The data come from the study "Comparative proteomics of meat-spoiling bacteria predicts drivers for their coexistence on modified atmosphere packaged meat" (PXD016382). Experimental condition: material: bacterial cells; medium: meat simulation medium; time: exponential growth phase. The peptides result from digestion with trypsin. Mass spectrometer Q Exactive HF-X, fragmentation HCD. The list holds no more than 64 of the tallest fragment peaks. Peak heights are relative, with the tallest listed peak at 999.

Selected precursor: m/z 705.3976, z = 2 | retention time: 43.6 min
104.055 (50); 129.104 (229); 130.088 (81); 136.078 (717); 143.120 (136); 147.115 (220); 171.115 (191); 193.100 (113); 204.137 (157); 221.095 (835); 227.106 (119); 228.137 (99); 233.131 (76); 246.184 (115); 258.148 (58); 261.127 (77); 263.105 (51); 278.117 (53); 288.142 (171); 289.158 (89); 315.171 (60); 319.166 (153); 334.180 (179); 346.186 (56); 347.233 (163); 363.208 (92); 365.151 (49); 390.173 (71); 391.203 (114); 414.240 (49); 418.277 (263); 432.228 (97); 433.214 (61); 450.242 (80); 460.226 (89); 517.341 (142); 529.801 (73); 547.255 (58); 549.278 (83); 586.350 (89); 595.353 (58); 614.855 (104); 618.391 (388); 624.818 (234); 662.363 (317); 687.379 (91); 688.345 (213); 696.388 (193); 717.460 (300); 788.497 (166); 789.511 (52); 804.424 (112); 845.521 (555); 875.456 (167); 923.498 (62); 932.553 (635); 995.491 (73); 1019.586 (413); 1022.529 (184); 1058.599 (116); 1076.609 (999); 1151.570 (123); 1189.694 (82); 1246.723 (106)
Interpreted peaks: y1 147.115, y2 246.184, y3 347.233, y5 517.341, y6 618.391, y7 717.460, y8 788.497, y9 845.521, y10 932.553, y11 1019.586, y12 1076.609, y13 1189.694, y13++ 595.353, y14 1246.723, b2 221.095, b3 334.180, b4 391.203, y1-H2O 129.104, y1-NH3 130.088, y12-H2O 1058.599, y12-H2O++ 529.801, y13-H2O++ 586.350, y14-H2O++ 614.855, b5-H2O 460.226, b6-H2O 547.255, a2 193.100, a4 363.208, precursor-H2O++ 696.388, internal-GL-CO 143.120, internal-GL 171.115, internal-GLG 228.137, internal-LGS 258.148, internal-GLGS 315.171, Y immonium 136.078
Best match: YGLGSSGAVTVATVK - secure
Calculated monoisotopic mass: 1408.7562 Da
Mass error: +17.3 ppm
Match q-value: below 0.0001
Precursor neutral mass: 1408.781 Da
Stretches of unproven order: V11-A12
Probably mixed in: YPEFATEEGQLK, 2+, precursor 706.35. Ions: b2 261.127, b3 390.173, y7 804.424, y8 875.456, y9 1022.529, y10 1151.570